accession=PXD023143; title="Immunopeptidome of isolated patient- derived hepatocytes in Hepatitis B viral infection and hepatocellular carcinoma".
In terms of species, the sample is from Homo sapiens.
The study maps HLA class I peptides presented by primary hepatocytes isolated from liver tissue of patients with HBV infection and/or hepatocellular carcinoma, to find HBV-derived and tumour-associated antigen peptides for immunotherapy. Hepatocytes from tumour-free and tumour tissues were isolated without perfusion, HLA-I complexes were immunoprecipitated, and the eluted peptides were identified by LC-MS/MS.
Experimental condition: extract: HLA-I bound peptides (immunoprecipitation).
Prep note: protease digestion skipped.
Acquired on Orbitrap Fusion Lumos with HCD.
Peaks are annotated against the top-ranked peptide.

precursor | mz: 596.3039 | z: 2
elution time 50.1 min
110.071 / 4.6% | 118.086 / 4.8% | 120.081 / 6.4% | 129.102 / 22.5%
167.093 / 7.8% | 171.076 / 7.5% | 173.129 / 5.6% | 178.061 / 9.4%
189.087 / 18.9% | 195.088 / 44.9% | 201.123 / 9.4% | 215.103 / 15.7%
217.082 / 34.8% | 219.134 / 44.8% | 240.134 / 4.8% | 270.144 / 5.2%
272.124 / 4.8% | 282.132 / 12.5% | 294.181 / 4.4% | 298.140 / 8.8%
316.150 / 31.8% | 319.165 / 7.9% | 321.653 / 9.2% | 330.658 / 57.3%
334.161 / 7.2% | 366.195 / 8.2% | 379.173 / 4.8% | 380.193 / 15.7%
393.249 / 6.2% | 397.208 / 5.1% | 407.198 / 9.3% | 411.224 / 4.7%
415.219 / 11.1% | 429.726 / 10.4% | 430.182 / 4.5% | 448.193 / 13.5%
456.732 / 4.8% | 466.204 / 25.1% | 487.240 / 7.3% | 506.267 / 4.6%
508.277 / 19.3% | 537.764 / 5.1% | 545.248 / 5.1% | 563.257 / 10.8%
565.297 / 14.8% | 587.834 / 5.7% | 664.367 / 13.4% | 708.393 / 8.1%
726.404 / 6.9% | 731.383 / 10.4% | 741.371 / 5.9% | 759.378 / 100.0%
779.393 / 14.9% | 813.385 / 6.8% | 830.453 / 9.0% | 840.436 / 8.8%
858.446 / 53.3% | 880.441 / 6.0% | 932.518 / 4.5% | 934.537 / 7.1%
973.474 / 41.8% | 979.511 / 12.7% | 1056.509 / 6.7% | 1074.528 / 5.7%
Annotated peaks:
110.071: imm(H)
118.086: y1
167.093: a2
189.087: DT-CO internal
195.088: b2
201.123: y2-H2O
215.103: VD internal
217.082: DT internal
219.134: y2
272.124: PSS internal
282.132: b6(2+)
294.181: PPV internal
316.150: y3-H2O
321.653: b7-H2O(2+)
330.658: b7(2+)
334.161: y3
379.173: b4
380.193: b8(2+)
393.249: PPVV internal
411.224: PVVD internal
415.219: y4-H2O
429.726: b9(2+)
448.193: b5-H2O
466.204: b5
487.240: b10(2+)
508.277: PPVVD internal
537.764: b11(2+)
545.248: b6-H2O
563.257: b6
565.297: PSSPPV internal
708.393: y7-H2O
726.404: y7
731.383: a8
741.371: b8-H2O
759.378: b8
830.453: a9
840.436: b9-H2O
858.446: b9
973.474: b10
979.511: y10-H2O
1056.509: b11-H2O
1074.528: b11
Best candidate: GHPSSPPVVDTV
Match confidence: secure
Close rivals: n/a
Theoretical neutral mass: 1190.5932 Da
Intensity explained: 81%
Backbone bonds with an ion: 9 of 11
Organism: Homo sapiens
Precursor neutral mass: 1190.593 Da
Order taken from the database: G1-H2, P3-S4